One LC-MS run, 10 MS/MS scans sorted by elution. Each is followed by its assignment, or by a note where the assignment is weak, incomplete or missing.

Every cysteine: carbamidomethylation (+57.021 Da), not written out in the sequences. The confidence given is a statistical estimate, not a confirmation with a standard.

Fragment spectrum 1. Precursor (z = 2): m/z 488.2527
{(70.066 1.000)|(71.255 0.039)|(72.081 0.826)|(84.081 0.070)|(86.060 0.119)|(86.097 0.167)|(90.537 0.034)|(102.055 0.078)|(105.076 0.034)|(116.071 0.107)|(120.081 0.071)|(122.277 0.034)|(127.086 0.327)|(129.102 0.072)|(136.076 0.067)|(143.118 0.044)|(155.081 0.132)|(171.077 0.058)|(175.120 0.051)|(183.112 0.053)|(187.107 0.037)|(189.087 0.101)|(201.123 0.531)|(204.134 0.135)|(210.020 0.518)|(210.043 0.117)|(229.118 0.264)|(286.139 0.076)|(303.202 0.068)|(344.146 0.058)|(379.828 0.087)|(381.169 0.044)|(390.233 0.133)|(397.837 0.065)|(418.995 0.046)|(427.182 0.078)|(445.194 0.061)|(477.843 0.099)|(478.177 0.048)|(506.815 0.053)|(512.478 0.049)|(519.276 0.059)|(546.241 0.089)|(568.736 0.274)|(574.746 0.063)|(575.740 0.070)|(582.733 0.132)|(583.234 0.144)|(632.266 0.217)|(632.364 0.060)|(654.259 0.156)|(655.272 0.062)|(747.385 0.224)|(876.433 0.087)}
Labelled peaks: none
Best candidate: not identified

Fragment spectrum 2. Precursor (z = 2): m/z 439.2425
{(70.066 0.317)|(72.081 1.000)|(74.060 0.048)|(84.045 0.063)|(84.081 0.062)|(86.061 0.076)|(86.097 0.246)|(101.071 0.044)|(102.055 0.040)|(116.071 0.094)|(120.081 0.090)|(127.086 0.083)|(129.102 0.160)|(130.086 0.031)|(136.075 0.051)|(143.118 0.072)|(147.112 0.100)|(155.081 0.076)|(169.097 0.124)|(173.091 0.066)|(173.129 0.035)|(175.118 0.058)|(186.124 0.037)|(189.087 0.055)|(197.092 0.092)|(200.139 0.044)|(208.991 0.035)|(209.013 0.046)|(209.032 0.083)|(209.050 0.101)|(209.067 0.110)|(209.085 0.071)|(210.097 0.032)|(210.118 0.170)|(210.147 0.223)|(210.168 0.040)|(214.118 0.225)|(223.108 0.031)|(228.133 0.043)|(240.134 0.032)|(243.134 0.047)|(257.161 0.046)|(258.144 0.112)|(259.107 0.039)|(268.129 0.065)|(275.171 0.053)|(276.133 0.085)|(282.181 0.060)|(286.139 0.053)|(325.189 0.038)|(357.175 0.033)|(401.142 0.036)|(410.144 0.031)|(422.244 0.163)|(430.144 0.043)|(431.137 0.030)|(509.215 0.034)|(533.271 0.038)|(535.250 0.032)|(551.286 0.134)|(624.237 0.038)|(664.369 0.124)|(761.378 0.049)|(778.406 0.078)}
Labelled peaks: y_1 (147.112); y_2 (275.171); y_3 (422.244); y_4 (551.286); y_5 (664.369); y_6 (778.406); b_2 (214.118); y_1-18 (129.102); y_1-17 (130.086); y_2-18 (257.161); y_2-17 (258.144); y_4-18 (533.271); y_6-17 (761.378); b_2-17 (197.092); a_2 (186.124); int(NI-28) (200.139); int(NI) (228.133); int(IE) (243.134); int(FQ) (276.133); int(NIE) (357.175); imm(V) (72.081); imm(E-18) (84.045); imm(K-17) (84.081); imm(L/I) (86.097); imm(Q) (101.071); imm(E) (102.055); imm(F) (120.081)
Best candidate: VNIEFQK, highly likely, 95%

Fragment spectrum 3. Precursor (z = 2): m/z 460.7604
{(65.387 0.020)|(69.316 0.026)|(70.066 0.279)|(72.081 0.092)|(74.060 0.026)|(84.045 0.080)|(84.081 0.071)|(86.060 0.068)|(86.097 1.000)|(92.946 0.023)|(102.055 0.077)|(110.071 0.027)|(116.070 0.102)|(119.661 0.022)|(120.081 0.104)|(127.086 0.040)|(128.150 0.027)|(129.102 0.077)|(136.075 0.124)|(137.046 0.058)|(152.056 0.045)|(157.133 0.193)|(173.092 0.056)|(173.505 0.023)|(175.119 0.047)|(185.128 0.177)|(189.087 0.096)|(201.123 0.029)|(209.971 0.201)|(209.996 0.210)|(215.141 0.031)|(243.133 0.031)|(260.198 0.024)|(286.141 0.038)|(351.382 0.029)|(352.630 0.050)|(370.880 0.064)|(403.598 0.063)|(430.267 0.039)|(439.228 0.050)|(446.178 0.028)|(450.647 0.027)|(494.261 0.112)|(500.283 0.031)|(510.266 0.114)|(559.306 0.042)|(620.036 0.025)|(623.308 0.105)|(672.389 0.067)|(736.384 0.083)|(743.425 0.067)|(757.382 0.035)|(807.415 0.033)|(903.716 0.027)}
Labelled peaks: y_2 (260.198); y_4 (494.261); y_5 (623.308); y_6 (736.384); y_7 (807.415); b_2 (185.128); y_1-18 (129.102); y_4-64 (430.267); y_5-64 (559.306); y_6-64 (672.389); y_7-64 (743.425); a_2 (157.133); imm(E-18) (84.045); imm(K-17) (84.081); imm(L/I) (86.097); imm(E) (102.055)
Best candidate: LAIESM(+15.99)LK, more likely than not, 80%
Probably mixed in: TRLEQEIATYR (3+), giving y_1 (175.119); y_3 (439.228); b_4 (500.283); y_4 (510.266); b_6 (757.382)

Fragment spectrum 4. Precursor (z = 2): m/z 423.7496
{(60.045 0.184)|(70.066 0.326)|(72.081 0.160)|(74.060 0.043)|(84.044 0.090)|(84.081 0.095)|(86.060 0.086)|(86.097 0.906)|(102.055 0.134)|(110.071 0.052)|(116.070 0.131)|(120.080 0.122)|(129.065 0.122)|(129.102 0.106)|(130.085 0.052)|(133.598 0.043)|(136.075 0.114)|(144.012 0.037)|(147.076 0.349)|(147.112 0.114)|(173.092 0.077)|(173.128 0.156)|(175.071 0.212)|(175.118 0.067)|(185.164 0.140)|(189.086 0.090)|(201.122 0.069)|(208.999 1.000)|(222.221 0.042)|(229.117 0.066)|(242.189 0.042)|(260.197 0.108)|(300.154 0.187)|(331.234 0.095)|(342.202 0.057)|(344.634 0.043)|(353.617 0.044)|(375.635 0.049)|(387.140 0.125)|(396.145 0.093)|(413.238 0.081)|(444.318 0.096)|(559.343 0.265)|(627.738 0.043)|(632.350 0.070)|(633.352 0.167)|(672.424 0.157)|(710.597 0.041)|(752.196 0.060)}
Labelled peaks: y_1 (147.112); y_2 (260.197); y_3 (331.234); y_4 (444.318); y_5 (559.343); y_6 (672.424); b_2 (175.071); y_1-18 (129.102); y_1-17 (130.085); y_2-18 (242.189); a_1 (60.045); a_2 (147.076); int(DLA) (300.154); int(IDL) (342.202); int(IDLA) (413.238); imm(K-17) (84.081); imm(L/I) (86.097)
Best candidate: SSIDLALK, highly likely, 95%

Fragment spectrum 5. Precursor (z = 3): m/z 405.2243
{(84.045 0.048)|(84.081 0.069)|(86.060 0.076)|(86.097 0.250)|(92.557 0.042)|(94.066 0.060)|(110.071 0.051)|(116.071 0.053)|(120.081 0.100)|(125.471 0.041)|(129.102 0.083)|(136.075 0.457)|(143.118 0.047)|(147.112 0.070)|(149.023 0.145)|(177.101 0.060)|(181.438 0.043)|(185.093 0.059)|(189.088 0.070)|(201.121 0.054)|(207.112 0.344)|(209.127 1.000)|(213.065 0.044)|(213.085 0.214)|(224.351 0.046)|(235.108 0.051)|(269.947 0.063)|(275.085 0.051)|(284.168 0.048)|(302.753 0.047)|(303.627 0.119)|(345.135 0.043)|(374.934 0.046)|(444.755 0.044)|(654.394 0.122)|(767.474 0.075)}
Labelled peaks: y_1 (147.112); y_2 (284.168); y_6 (654.394); y_7 (767.474); b_2 (235.108); y_1-18 (129.102); a_2 (207.112); imm(K-17) (84.081); imm(L/I) (86.097); imm(H) (110.071); imm(Y) (136.075)
Best candidate: AYPDISLVAHK, more likely than not, 75%

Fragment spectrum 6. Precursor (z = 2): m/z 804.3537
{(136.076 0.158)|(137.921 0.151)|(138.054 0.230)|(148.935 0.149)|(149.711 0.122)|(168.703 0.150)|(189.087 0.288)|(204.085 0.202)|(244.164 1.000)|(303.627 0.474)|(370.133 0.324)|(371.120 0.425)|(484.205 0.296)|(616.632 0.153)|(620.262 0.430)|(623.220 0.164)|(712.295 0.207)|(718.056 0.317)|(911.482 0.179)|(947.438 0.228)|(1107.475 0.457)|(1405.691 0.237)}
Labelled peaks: y_2 (244.164); y_5 (620.262); y_8 (947.438); y_9 (1107.475); b_4-18 (370.133); b_4-17 (371.120); b_5-17 (484.205)
Best candidate: QGSDICDLVTCDPK, highly likely, 90%

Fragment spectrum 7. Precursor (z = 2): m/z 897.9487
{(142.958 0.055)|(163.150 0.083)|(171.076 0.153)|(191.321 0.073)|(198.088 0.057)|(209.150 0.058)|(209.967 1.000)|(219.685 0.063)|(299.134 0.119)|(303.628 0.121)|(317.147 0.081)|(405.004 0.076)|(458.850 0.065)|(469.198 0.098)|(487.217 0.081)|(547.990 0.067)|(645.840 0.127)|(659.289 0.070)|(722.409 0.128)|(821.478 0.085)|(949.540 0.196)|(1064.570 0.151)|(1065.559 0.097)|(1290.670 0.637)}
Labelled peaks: y_6 (722.409); y_7 (821.478); y_8 (949.540); b_3 (317.147); b_2-18 (171.076); b_3-18 (299.134); b_5-18 (487.217)
Best candidate: STQSTPENQVFTSVLR selected as M+1, more likely than not, 80%

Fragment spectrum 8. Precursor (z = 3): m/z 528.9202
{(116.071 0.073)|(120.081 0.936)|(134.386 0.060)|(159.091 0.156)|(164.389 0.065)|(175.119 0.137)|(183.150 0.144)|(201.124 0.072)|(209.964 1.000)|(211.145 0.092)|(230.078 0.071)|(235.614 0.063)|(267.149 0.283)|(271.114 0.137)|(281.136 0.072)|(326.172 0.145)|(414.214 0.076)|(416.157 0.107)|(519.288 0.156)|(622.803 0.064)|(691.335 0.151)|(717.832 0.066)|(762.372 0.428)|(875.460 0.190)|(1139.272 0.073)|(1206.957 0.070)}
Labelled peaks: y_1 (175.119); y_4 (519.288); y_6 (691.335); y_7 (762.372); y_8 (875.460); a_2 (267.149); int(DN) (230.078); int(NWI) (414.214); int(DNW) (416.157); imm(F) (120.081); imm(W) (159.091)
Best candidate: FFDNWIAGDTKDR, highly likely, 90%

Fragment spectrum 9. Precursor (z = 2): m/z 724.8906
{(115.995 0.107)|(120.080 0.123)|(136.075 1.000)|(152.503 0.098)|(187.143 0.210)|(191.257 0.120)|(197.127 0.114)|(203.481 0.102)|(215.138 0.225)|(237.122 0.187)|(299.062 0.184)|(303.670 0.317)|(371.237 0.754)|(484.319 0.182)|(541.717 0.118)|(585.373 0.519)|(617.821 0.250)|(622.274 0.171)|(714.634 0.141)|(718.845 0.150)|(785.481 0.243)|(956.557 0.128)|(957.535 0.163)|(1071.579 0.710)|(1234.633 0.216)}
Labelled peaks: none
Best candidate: no confident match

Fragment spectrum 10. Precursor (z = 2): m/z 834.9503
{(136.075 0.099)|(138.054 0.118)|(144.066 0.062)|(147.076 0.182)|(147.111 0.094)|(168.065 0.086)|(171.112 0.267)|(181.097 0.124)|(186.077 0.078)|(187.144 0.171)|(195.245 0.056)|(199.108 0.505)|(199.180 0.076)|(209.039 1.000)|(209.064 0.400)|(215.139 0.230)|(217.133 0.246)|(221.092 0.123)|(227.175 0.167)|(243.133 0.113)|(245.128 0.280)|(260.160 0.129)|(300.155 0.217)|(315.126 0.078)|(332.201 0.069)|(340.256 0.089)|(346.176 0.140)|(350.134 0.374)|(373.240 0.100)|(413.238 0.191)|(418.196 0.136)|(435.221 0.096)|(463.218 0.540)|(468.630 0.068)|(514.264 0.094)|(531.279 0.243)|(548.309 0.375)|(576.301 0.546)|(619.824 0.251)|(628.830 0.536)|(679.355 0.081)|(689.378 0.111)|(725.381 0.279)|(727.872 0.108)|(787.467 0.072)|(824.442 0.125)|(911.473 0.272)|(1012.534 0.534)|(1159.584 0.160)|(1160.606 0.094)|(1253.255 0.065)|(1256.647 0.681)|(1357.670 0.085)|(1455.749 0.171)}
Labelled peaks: y_1 (147.111); y_7 (725.381); y_8 (824.442); y_9 (911.473); y_10 (1012.534); y_11 (1159.584); y_12 (1256.647); y_12^2 (628.830); y_13^2 (679.355); y_14^2 (727.872); b_2 (215.139); b_4 (413.238); y_12-18^2 (619.824); a_2 (187.144); int(TPT) (300.155); int(TPF) (346.176); int(FTSV) (435.221)
Best candidate: ITPTPFTSVSSSFAVK, highly likely, 90%

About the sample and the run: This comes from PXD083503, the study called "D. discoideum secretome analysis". Material from Dictyostelium discoideum was analysed. Cells starved 6 h at 50 million cells/mL in phosphate buffer-sorbitol with CaCl2; supernatant cleared by successive centrifugations and 0.22 µm filtration; proteins identified by ESI-LC-MS/MS on a Q Exactive. Recorded for this sample: material: culture supernatant (secretome); treatment: starvation; time: 6 h; medium: phosphate buffer-sorbitol with 100 µM CaCl2. Enzyme: trypsin. MS used: Q Exactive.